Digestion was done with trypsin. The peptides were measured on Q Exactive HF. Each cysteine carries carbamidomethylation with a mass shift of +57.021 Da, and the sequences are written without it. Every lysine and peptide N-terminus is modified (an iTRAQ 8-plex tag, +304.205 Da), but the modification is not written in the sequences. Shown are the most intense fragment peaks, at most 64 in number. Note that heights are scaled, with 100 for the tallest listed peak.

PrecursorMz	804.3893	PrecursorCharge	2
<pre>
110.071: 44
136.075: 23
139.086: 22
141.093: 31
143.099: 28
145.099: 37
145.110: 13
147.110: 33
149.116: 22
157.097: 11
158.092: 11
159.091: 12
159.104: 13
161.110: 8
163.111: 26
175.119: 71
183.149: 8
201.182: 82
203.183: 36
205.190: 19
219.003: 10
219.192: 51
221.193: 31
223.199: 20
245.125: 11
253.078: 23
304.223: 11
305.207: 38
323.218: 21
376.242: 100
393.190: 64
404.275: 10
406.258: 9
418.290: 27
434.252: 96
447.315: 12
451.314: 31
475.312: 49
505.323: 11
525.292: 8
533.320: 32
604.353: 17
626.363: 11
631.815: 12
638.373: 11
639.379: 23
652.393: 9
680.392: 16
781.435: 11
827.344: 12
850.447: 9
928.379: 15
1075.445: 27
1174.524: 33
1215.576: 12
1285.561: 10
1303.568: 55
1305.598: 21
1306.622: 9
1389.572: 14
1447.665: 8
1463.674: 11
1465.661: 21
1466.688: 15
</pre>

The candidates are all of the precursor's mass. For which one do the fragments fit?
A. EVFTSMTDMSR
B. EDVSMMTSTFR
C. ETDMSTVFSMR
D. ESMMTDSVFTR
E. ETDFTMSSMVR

A, which is EVFTSMTDMSR. Number of matched b and y ions: 11 for A, 3 for B, 5 for C, 3 for D and 3 for E.

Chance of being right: 99%
Identified fragments: y1-NH3 at 158.092 | y1 at 175.119 | y2-NH3 at 245.125 | y3 at 393.190 | a1 at 406.258 | b1 at 434.252 | a2 at 505.323 | b2 at 533.320 | a3 at 652.393 | b3 at 680.392 | b4 at 781.435 | y7 at 827.344 | b5-H2O at 850.447 | y8 at 928.379 | y9 at 1075.445 | y10 at 1174.524 | b8 at 1215.576